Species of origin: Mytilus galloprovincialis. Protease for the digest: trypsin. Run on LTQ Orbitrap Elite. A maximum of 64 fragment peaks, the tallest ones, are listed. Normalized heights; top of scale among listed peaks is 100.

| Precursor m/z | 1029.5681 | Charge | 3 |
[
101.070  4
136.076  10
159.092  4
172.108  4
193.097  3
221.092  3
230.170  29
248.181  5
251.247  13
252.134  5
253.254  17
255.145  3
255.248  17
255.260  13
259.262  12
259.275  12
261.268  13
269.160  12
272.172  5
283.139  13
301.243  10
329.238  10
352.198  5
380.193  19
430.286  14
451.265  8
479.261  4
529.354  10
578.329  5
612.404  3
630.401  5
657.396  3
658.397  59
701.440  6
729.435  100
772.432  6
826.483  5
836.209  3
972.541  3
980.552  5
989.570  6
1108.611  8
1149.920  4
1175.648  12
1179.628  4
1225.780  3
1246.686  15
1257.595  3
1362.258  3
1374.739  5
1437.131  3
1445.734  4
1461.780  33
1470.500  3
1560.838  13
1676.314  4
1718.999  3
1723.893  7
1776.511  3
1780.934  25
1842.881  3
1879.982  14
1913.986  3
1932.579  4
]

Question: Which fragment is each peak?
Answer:
m/z 101.070: imm(Q)
m/z 136.076: imm(Y)
m/z 159.092: imm(W)
m/z 193.097: internal GY-CO
m/z 221.092: internal GY
m/z 230.170: cleaved tag
m/z 252.134: internal PPG
m/z 255.145: y2-NH3
m/z 272.172: y2
m/z 283.139: internal PGQ
m/z 301.243: a1
m/z 329.238: b1
m/z 380.193: internal PPGQ
m/z 430.286: b2
m/z 479.261: internal PPGQV
m/z 529.354: b3
m/z 578.329: internal PPGQVV
m/z 612.404: y3-NH3
m/z 630.401: a4
m/z 658.397: b4
m/z 701.440: a5
m/z 729.435: b5
m/z 772.432: y4-NH3
m/z 826.483: b6
m/z 972.541: y6-NH3
m/z 980.552: b8
m/z 989.570: y6
m/z 1108.611: b9
m/z 1175.648: y7
m/z 1179.628: y19++
m/z 1246.686: y8
m/z 1374.739: y9
m/z 1461.780: y10
m/z 1560.838: y11
m/z 1723.893: y12
m/z 1780.934: y13
m/z 1879.982: y14

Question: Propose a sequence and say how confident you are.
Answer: [TMT6plex]-VTVEAPPGQVVGYVSQAWSLC[Carbamidomethyl]K[TMT6plex]PR
How sure: 0.99

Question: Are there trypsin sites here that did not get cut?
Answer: Zero missed sites.